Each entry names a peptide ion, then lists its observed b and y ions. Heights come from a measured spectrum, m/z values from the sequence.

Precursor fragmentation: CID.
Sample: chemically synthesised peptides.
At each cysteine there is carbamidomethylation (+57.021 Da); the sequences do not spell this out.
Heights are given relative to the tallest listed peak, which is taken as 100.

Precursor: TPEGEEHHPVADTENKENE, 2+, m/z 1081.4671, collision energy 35
328.150 / 1 b3 | 385.172 / 1 b4 | 391.146 / 1 y3
507.717 / 1 b9++ | 514.214 / 3 b5 | 519.241 / 5 y4
623.283 / 1 y11++ | 633.284 / 11 y5 | 643.257 / 3 b6
650.284 / 1 b12++ | 760.342 / 3 y13++ | 762.326 / 11 y6
765.329 / 2 b14++ | 780.316 / 11 b7 | 822.350 / 5 b15++
824.864 / 3 y14++ | 863.374 / 39 y7 | 886.398 / 17 b16++
889.385 / 10 y15++ | 917.375 / 100 b8 | 917.896 / 100 y16++
950.919 / 16 b17++ | 978.401 / 11 y8 | 982.417 / 27 y17++
1007.940 / 33 b18++ | 1014.428 / 3 b9 | 1030.943 / 9 y18++
1049.438 / 16 y9 | 1113.496 / 14 b10 | 1148.507 / 3 y10
1184.533 / 14 b11 | 1245.559 / 63 y11 | 1299.560 / 44 b12
1382.618 / 20 y12 | 1400.608 / 2 b13 | 1519.677 / 10 y13
1529.650 / 12 b14 | 1643.693 / 4 b15 | 1648.720 / 4 y14
1771.788 / 1 b16 | 1834.784 / 4 y16 | 1900.831 / 1 b17
1963.826 / 1 y17

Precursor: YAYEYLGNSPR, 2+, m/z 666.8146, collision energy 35
235.108 / 9 b2 | 272.172 / 16 y2 | 322.180 / 1 y6++
359.204 / 22 y3 | 398.171 / 11 b3 | 403.711 / 1 y7++
468.233 / 1 y8++ | 473.247 / 17 y4 | 527.214 / 26 b4
530.268 / 100 y5 | 585.283 / 2 y10++ | 643.352 / 51 y6
690.277 / 17 b5 | 803.361 / 49 b6 | 806.416 / 62 y7
860.383 / 11 b7 | 935.458 / 31 y8 | 974.425 / 10 b8
1061.457 / 11 b9 | 1098.521 / 28 y9 | 1158.510 / 1 b10
1169.559 / 2 y10

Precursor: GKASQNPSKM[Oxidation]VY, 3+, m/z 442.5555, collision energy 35
129.084 / 1 b3++ | 182.081 / 16 y1 | 186.124 / 1 b2
236.629 / 1 b5++ | 257.161 / 1 b3 | 278.644 / 1 y4++
281.150 / 2 y2 | 293.651 / 5 b6++ | 322.160 / 1 y5++
342.177 / 1 b7++ | 344.193 / 1 b4 | 370.686 / 18 y6++
385.693 / 1 b8++ | 427.707 / 11 y7++ | 449.741 / 1 b9++
472.251 / 2 b5 | 523.258 / 5 b10++ | 535.253 / 1 y9++
556.280 / 3 y4 | 570.771 / 2 y10++ | 572.793 / 100 b11++
586.294 / 5 b6 | 634.819 / 1 y11++ | 643.312 / 1 y5
683.347 / 1 b7 | 740.365 / 6 y6 | 770.379 / 1 b8
854.408 / 1 y7 | 898.474 / 1 b9 | 982.466 / 1 y8
1045.510 / 1 b10 | 1069.498 / 1 y9 | 1140.535 / 1 y10

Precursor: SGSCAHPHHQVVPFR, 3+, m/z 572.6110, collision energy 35
175.119 / 3 y1 | 210.124 / 3 y3++ | 232.093 / 2 b3
309.192 / 1 y5++ | 322.187 / 1 y2 | 349.140 / 1 b7++
373.221 / 3 y6++ | 392.123 / 1 b4 | 419.240 / 17 y3
441.751 / 47 y7++ | 463.161 / 7 b5 | 486.199 / 19 b9++
510.280 / 15 y8++ | 518.309 / 39 y4 | 550.228 / 33 b10++
558.807 / 100 y9++ | 600.219 / 53 b6 | 617.377 / 28 y5
627.336 / 20 y10++ | 649.296 / 13 b12++ | 662.855 / 17 y11++
697.272 / 3 b7 | 697.823 / 3 b13++ | 742.870 / 24 y12++
745.436 / 21 y6 | 771.357 / 7 b14++ | 786.386 / 15 y13++
814.897 / 2 y14++ | 834.331 / 22 b8 | 882.494 / 11 y7
971.390 / 6 b9 | 1019.553 / 4 y8 | 1099.449 / 1 b10
1116.606 / 1 y9 | 1198.517 / 1 b11 | 1297.585 / 1 b12
1324.702 / 1 y11

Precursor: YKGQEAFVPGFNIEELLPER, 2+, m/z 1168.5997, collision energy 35
349.187 / 1 b3 | 401.214 / 4 y3 | 477.246 / 1 b4
514.298 / 2 y4 | 539.272 / 1 b10++ | 606.288 / 1 b5
627.382 / 1 y5 | 630.335 / 1 y10++ | 677.325 / 3 b6
707.372 / 1 y12++ | 726.370 / 1 b13++ | 756.425 / 2 y6
824.394 / 5 b7 | 830.441 / 1 y14++ | 855.412 / 1 b15++
885.468 / 2 y7 | 923.462 / 40 b8 | 930.481 / 1 y16++
968.496 / 1 b17++ | 994.510 / 1 y17++ | 998.552 / 2 y8
1020.515 / 1 b9 | 1023.021 / 1 y18++ | 1077.536 / 1 b10
1081.544 / 1 b19++ | 1087.068 / 1 y19++ | 1112.595 / 4 y9
1224.605 / 2 b11 | 1259.663 / 1 y10 | 1316.684 / 3 y11
1338.648 / 1 b12 | 1413.737 / 100 y12 | 1451.732 / 1 b13
1512.806 / 12 y13 | 1580.774 / 1 b14 | 1659.874 / 5 y14
1709.817 / 1 b15 | 1730.911 / 4 y15 | 1822.901 / 1 b16
1859.954 / 1 y16 | 1935.985 / 4 b17 | 1988.012 / 1 y17

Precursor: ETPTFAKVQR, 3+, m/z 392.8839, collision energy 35
152.092 / 1 y2++ | 175.119 / 1 y1 | 201.627 / 1 y3++
231.098 / 4 b2 | 265.674 / 11 y4++ | 301.193 / 77 y5++
303.178 / 9 y2 | 328.150 / 1 b3 | 374.727 / 50 y6++
388.203 / 1 b7++ | 402.246 / 2 y3 | 425.251 / 31 y7++
429.198 / 12 b4 | 437.737 / 1 b8++ | 473.777 / 100 y8++
524.301 / 1 y9++ | 530.341 / 1 y4 | 601.378 / 1 y5
849.494 / 1 y7

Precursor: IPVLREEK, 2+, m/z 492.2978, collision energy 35
147.113 / 1 y1 | 211.144 / 2 b2 | 276.155 / 8 y2
281.153 / 1 y4++ | 290.202 / 1 b5++ | 310.213 / 2 b3
337.695 / 1 y5++ | 354.724 / 1 b6++ | 387.229 / 4 y6++
405.198 / 1 y3 | 419.245 / 2 b7++ | 423.297 / 1 b4
435.756 / 100 y7++ | 561.299 / 2 y4 | 579.398 / 1 b5
674.383 / 8 y5 | 708.440 / 18 b6 | 773.452 / 12 y6
837.483 / 5 b7 | 870.504 / 8 y7

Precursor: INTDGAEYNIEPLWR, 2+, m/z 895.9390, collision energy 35
329.182 / 1 b3 | 361.198 / 3 y2 | 444.209 / 3 b4
464.256 / 1 y7++ | 474.282 / 2 y3 | 501.230 / 1 b5
571.335 / 100 y4 | 572.267 / 24 b6 | 610.309 / 1 y9++
674.338 / 1 y11++ | 700.378 / 65 y5 | 701.310 / 23 b7
731.852 / 1 y12++ | 782.376 / 15 y13++ | 813.462 / 16 y6
839.397 / 4 y14++ | 864.373 / 10 b8 | 927.505 / 34 y7
978.416 / 6 b9 | 1090.568 / 39 y8 | 1091.500 / 40 b10
1219.611 / 23 y9 | 1220.543 / 45 b11 | 1290.648 / 5 y10
1317.596 / 1 b12 | 1347.669 / 13 y11 | 1430.680 / 3 b13
1462.696 / 4 y12 | 1563.744 / 3 y13 | 1616.759 / 5 b14
1677.787 / 1 y14

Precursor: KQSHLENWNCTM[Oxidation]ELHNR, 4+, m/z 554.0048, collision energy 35
161.089 / 1 b4+++ | 172.600 / 1 b3++ | 175.119 / 1 y1
180.440 / 1 y4+++ | 213.614 / 1 y3++ | 223.454 / 1 y5+++
241.130 / 2 b4++ | 257.161 / 1 b2 | 270.156 / 3 y4++
272.466 / 2 y6+++ | 289.162 / 7 y2 | 297.672 / 3 b5++
306.148 / 1 y7+++ | 334.677 / 1 y5++ | 344.193 / 1 b3
359.492 / 3 y8+++ | 362.193 / 10 b6++ | 379.853 / 2 b9+++
397.506 / 3 y9+++ | 408.195 / 4 y6++ | 419.214 / 6 b7++
426.221 / 16 y3 | 433.196 / 1 b10+++ | 458.719 / 4 y7++
459.533 / 4 y10+++ | 481.252 / 17 b4 | 497.547 / 6 y11+++
512.254 / 11 b8++ | 538.734 / 60 y8++ | 539.305 / 26 y4
540.561 / 100 y12+++ | 558.905 / 1 b13+++ | 569.275 / 5 b9++
578.256 / 8 y13+++ | 594.336 / 2 b5 | 595.756 / 29 y9++
623.942 / 5 y14+++ | 642.286 / 3 b15+++ | 649.291 / 15 b10++
652.953 / 7 y15+++ | 668.347 / 12 y5 | 680.300 / 4 b16+++
688.795 / 15 y10++ | 695.639 / 16 y16+++ | 699.815 / 8 b11++
723.378 / 3 b6 | 745.817 / 35 y11++ | 810.338 / 16 y12++
815.383 / 4 y6 | 837.421 / 6 b7 | 837.854 / 6 b13++
866.880 / 3 y13++ | 894.396 / 1 b14++ | 916.431 / 2 y7
935.410 / 1 y14++ | 1023.501 / 1 b8 | 1076.461 / 1 y8
1137.544 / 1 b9 | 1190.504 / 1 y9

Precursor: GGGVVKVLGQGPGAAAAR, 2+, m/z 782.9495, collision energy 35
246.156 / 1 y2 | 271.140 / 10 b4 | 317.193 / 3 y3
370.208 / 17 b5 | 384.242 / 1 b9++ | 388.230 / 6 y4
428.225 / 1 y10++ | 448.272 / 1 b10++ | 459.267 / 2 y5
476.782 / 1 b11++ | 498.303 / 9 b6 | 516.289 / 1 y6
525.309 / 1 b12++ | 534.301 / 1 y12++ | 589.338 / 2 b14++
597.372 / 37 b7 | 598.349 / 31 y13++ | 613.342 / 23 y7
647.883 / 18 y14++ | 660.375 / 1 b16++ | 670.363 / 51 y8
697.417 / 1 y15++ | 710.456 / 45 b8 | 725.928 / 5 y16++
754.439 / 2 y17++ | 767.477 / 10 b9 | 798.422 / 15 y9
855.443 / 100 y10 | 895.536 / 20 b10 | 952.557 / 10 b11
968.527 / 94 y11 | 1049.610 / 1 b12 | 1067.596 / 51 y12
1106.632 / 2 b13 | 1177.669 / 6 b14 | 1195.691 / 21 y13
1248.706 / 3 b15 | 1294.759 / 4 y14 | 1319.743 / 3 b16
1390.780 / 4 b17 | 1393.827 / 1 y15

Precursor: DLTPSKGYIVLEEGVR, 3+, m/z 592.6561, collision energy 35
175.119 / 4 y1 | 229.118 / 11 b2 | 274.187 / 14 y2
295.151 / 20 y5++ | 321.676 / 1 b6++ | 330.166 / 22 b3
331.209 / 46 y3 | 350.187 / 3 b7++ | 351.693 / 27 y6++
401.227 / 20 y7++ | 427.219 / 31 b4 | 431.719 / 8 b8++
457.769 / 8 y8++ | 460.251 / 45 y4 | 488.261 / 31 b9++
514.251 / 10 b5 | 537.795 / 66 b10++ | 539.301 / 11 y9++
567.811 / 9 y10++ | 589.294 / 6 y5 | 631.859 / 3 y11++
642.346 / 5 b6 | 658.858 / 49 b12++ | 675.375 / 13 y12++
699.367 / 8 b7 | 702.378 / 55 y6 | 723.380 / 100 b13++
723.901 / 100 y13++ | 751.891 / 41 b14++ | 774.425 / 57 y14++
801.425 / 63 b15++ | 801.446 / 63 y7 | 862.430 / 8 b8
914.531 / 3 y8 | 975.515 / 20 b9 | 1074.583 / 18 b10
1077.594 / 1 y9 | 1134.615 / 1 y10 | 1187.667 / 3 b11
1262.710 / 1 y11 | 1316.710 / 1 b12 | 1349.742 / 1 y12

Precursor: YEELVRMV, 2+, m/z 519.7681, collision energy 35
249.127 / 11 y2 | 252.652 / 1 y4++ | 293.113 / 55 b2
309.194 / 1 y5++ | 395.708 / 9 b6++ | 405.228 / 43 y3
422.156 / 25 b3 | 438.236 / 1 y7++ | 461.229 / 20 b7++
504.296 / 43 y4 | 535.240 / 16 b4 | 617.380 / 32 y5
634.308 / 15 b5 | 746.423 / 100 y6 | 790.409 / 23 b6
875.466 / 4 y7 | 921.450 / 8 b7

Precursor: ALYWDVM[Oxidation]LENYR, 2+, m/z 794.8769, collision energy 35
338.182 / 28 y2 | 348.192 / 14 b3 | 421.197 / 3 y6++
452.225 / 59 y3 | 470.731 / 1 y7++ | 528.245 / 1 y8++
534.271 / 16 b4 | 581.268 / 44 y4 | 621.285 / 25 y9++
649.298 / 24 b5 | 694.352 / 58 y5 | 702.816 / 100 y10++
748.366 / 24 b6 | 759.358 / 8 y11++ | 841.387 / 69 y6
895.402 / 24 b7 | 940.456 / 42 y7 | 1008.486 / 34 b8
1055.483 / 91 y8 | 1137.529 / 46 b9 | 1241.562 / 77 y9
1251.571 / 28 b10 | 1404.625 / 8 y10 | 1414.635 / 15 b11